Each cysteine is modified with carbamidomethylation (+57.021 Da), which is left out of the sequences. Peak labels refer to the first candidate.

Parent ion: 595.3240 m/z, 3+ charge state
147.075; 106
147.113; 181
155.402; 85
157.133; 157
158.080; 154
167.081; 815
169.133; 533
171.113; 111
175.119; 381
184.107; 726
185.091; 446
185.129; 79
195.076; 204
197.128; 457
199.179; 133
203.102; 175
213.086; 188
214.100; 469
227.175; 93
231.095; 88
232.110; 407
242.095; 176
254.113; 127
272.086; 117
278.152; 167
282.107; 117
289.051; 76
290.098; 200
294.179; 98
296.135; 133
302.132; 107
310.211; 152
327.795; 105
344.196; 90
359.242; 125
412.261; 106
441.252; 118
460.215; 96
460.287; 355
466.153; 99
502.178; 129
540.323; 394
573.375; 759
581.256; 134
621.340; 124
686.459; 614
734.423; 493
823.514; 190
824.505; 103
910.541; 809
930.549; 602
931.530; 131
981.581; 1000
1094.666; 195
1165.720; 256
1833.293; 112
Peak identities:
y1+: 175.119
y3+: 359.242
y4+: 460.287
y5+: 573.375
y6+: 686.459
y7+: 823.514
y7++: 412.261
y8+: 910.541
y9+: 981.581
y10+: 1094.666
y11+: 1165.720
b2+: 231.095
b2-H2O+: 213.086
b5-H2O+: 502.178
a2+: 203.102
internal SSD-H2O: 272.086
internal SSD: 290.098
internal ASH: 296.135
internal SDV: 302.132
Peptide matches:
1. ETSSDVALASHILTALR (99%)
PTMs: none | Formula: C76H130N22O27 | Calculated mass: 1782.9476 Da | Precursor error: +1.5 ppm | Explained intensity: 41% | From protein: DNA fragmentation factor subunit alpha (DFFA, O00273) | Position in protein: 230-246 | Measured neutral mass: 1782.950 Da | Order not fixed by the main ion series: E1-T2, S3-V6, A15-L16

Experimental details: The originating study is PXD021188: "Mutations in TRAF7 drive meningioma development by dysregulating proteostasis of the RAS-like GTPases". The material is from Homo sapiens. Conditions of this sample: material: primary meningeal cells; extract: tryptic digest, total proteome. Digestion protease: trypsin. Instrument = Q Exactive HF.